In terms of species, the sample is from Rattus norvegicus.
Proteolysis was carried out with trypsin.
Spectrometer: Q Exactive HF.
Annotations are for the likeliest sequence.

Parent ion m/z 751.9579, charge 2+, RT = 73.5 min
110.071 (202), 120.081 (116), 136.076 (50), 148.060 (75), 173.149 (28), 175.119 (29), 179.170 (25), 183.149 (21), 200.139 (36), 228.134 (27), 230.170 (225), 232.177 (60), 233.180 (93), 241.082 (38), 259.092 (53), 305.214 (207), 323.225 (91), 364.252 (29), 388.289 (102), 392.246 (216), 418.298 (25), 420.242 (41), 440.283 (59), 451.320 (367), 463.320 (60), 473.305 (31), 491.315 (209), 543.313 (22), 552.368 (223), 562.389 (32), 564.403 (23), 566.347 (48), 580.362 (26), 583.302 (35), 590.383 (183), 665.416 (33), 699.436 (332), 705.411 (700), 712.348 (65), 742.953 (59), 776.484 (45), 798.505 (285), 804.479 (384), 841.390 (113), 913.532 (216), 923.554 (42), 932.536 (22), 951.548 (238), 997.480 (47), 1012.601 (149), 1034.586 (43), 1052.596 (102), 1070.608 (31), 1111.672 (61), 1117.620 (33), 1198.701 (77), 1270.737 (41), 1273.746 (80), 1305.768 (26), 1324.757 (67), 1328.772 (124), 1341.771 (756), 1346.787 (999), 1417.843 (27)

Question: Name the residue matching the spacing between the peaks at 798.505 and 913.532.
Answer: The residue mass of aspartate (D) is 115.027, which matches the gap of 115.027.

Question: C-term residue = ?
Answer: The residue is lysine (K).

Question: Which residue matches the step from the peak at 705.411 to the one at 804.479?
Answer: The residue matching the gap of 99.068 is valine (V), residue mass 99.068.

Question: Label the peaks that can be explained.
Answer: {"y1": 451.320, "y2": 552.368, "y3": 699.436, "y4": 798.505, "y5": 913.532, "y6": 1012.601, "y7": 1111.672, "b1": 392.246, "b2": 491.315, "b3": 590.383, "b4": 705.411, "b5": 804.479, "b6": 951.548, "b7": 1052.596, "b2-H2O": 473.305, "b7-H2O": 1034.586, "a1": 364.252, "a2": 463.320, "a3": 562.389, "a5": 776.484, "a6": 923.554, "precursor-H2O²⁺": 742.953, "imm(F)": 120.081, "cleaved tag": 305.214}

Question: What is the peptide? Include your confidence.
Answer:
1. (+304.21)-SVVDVFTK(+304.21) (0.99)

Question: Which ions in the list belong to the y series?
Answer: y1, y2, y3, y4, y5, y6 and y7.

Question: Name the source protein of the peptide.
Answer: N-acetyltransferase 8B (Nat8b, Q9JIY6), residues 16 to 23; the same sequence is also encoded elsewhere (other genes: 1).

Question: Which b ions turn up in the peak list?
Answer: b1, b2, b3, b4, b5, b6 and b7.

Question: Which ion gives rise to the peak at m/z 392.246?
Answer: The ion observed at m/z 392.246 is b1. It represents the first residue (S), charge 1+.